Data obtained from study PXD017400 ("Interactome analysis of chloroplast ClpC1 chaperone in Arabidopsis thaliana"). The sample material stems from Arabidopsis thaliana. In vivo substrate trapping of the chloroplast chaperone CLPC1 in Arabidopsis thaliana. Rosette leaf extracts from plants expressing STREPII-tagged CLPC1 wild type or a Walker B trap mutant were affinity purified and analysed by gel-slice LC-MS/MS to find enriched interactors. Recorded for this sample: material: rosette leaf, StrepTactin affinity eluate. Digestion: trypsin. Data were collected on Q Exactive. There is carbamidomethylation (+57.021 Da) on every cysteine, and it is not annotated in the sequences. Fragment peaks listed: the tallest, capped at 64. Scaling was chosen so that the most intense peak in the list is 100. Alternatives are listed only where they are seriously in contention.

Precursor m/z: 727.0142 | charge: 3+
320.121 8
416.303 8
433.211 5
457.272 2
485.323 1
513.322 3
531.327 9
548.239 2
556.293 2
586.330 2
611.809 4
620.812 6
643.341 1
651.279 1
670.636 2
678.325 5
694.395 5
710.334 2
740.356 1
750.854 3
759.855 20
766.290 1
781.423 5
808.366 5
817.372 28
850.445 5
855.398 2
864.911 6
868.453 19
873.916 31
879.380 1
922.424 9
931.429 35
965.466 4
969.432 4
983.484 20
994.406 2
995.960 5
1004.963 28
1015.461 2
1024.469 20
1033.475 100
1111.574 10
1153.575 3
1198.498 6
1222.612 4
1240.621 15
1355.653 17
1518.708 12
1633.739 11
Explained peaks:
  416.30 y_3 +RIK
  531.33 y_4 +N[Deamidated]
  694.40 y_5 +Y
  781.42 y_6 +S
  868.45 y_7 +S
  983.48 y_8 +D
  1111.57 y_9 +K
  556.29 y_9 2+
  1240.62 y_10 +E
  620.81 y_10 2+
  1355.65 y_11 +D
  678.33 y_11 2+
  1518.71 y_12 +Y
  759.86 y_12 2+
  1633.74 y_13 +D
  817.37 y_13 2+
  873.92 y_14 2+ +L
  931.43 y_15 2+ +D
  1004.96 y_16 2+ +F
  1033.48 y_17 2+ +G
  433.21 b_4
  850.45 y_7-H2O
  965.47 y_8-H2O
  1222.61 y_10-H2O
  611.81 y_10-H2O 2+
  750.85 y_12-H2O 2+
  808.37 y_13-H2O 2+
  864.91 y_14-H2O 2+
  922.42 y_15-H2O 2+
  995.96 y_16-H2O 2+
  1024.47 y_17-H2O 2+
Top candidate: IGFDLDYDEKDSSYN[Deamidated]RIK
Assignment confidence: near certain
Molecular formula: C96H143N23O35
Theoretical neutral mass: 2178.0117 Da
Share of listed intensity explained: 91%
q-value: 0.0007
Measured neutral mass: 2178.021 Da
Residues whose order the peaks leave open: R16-K18